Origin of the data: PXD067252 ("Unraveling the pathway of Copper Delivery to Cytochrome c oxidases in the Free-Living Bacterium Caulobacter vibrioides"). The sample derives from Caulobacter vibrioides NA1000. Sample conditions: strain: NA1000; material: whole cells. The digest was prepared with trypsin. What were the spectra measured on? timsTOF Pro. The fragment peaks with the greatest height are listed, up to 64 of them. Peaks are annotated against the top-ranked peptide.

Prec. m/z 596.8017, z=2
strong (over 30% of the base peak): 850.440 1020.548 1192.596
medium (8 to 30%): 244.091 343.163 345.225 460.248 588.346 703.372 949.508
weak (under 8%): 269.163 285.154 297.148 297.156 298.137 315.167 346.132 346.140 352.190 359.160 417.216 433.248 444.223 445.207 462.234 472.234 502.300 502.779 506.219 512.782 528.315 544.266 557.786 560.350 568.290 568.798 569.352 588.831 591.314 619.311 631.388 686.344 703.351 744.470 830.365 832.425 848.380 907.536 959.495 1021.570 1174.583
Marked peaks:
p: 1192.60
y7: 850.44
y9: 1020.55
y6: 703.37
y5: 588.35
y8: 949.51
y3: 345.23
b3: 244.09
b4: 343.16
y4: 460.25
y7-H2O: 832.43
b8: 848.38
a4: 315.17
y10(2+): 568.29
y6-NH3: 686.34
b8-H2O: 830.37
y6(2+): 352.19
y7-NH3(2+): 417.22
b9-H2O(2+): 472.23
Hits:
#1 GDAVFDKDLGR, 99%
PTMs: none | Formula: C51H81N15O18 | Monoisotopic mass: 1191.5884 Da | Error: +0.4 ppm | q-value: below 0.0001 | Species: Caulobacter vibrioides | Stretches of unproven order: L9-R11